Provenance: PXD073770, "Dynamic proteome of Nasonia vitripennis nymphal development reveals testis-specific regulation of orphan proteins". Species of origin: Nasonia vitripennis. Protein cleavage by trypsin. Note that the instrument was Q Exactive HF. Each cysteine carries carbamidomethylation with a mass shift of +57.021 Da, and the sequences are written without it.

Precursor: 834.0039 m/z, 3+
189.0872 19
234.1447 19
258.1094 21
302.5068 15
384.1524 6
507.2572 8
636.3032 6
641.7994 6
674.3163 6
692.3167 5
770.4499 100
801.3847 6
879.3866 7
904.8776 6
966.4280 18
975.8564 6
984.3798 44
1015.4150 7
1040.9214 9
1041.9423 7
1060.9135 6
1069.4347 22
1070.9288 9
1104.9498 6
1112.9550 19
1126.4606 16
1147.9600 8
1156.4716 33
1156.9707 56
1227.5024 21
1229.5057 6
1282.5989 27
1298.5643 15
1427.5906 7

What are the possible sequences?
1) STSSGICNEHEATCSNEECISK | near certain

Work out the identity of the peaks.
189.0872 (b2), 234.1447 (y2), 258.1094 (b3-18), 507.2572 (y4), 636.3032 (y5), 879.3866 (y7), 966.4280 (y8), 975.8564 (y16-17^2+), 984.3798 (y16^2+), 1040.9214 (y17^2+), 1060.9135 (y18-17^2+), 1069.4347 (y18^2+), 1112.9550 (y19^2+), 1126.4606 (y9), 1147.9600 (y20-17^2+), 1156.4716 (y20^2+), 1156.9707 (y20^2+ M+1), 1227.5024 (y10), 1427.5906 (y12)

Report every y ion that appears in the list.
y2, y4, y5, y7, y8, y9, y10, y12, y16, y17, y18, y19 and y20.

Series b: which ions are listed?
b2.

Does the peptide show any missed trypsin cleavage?
Zero.